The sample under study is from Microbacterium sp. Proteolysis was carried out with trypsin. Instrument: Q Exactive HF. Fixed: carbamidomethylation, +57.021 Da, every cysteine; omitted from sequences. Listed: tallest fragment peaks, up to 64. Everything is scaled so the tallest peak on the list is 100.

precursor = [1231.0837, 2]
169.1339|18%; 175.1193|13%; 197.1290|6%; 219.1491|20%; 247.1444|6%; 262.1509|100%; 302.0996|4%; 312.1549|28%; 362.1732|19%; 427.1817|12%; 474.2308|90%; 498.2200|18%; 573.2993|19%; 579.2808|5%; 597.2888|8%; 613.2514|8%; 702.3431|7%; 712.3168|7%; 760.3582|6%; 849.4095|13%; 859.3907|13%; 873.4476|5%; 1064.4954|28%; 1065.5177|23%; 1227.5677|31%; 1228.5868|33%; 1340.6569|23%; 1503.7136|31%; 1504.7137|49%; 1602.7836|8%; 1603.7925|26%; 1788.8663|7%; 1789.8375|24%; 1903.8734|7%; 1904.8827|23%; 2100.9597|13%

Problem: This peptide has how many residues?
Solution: Number of residues: 21.

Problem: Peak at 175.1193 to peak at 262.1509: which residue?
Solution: Taking the difference yields 87.0316, in agreement with serine (S), residue mass 87.0320.

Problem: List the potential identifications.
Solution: FVDPVDGEVYLYSQFEVPDSR - 0.99

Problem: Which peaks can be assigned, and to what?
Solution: 175.1193 (y1) | 262.1509 (y2) | 474.2308 (y4) | 573.2993 (y5) | 702.3431 (y6) | 849.4095 (y7) | 1064.4954 (y9) | 1227.5677 (y10) | 1340.6569 (y11) | 1503.7136 (y12) | 1602.7836 (y13) | 1903.8734 (y16) | 247.1444 (b2) | 362.1732 (b3) | 859.3907 (b8) | 219.1491 (a2) | 169.1339 (PV-CO internal) | 197.1290 (PV internal) | 302.0996 (DGE internal) | 312.1549 (VDP internal) | 427.1817 (DPVD internal) | 498.2200 (PVDGE internal) | 597.2888 (PVDGEV internal) | 1504.7137 (y12 iso1)

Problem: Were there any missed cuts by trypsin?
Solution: None were missed.

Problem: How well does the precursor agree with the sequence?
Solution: Since the calculated m/z is 1231.0815, the error works out to +1.8 ppm.

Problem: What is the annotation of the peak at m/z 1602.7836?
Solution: m/z 1602.7836 corresponds to y13, i.e. the last 13 residues (VYLYSQFEVPDSR), charge 1+.

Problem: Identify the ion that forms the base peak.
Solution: Peak at m/z 262.1509, assigned y2: the last 2 residues (SR), charge 1+.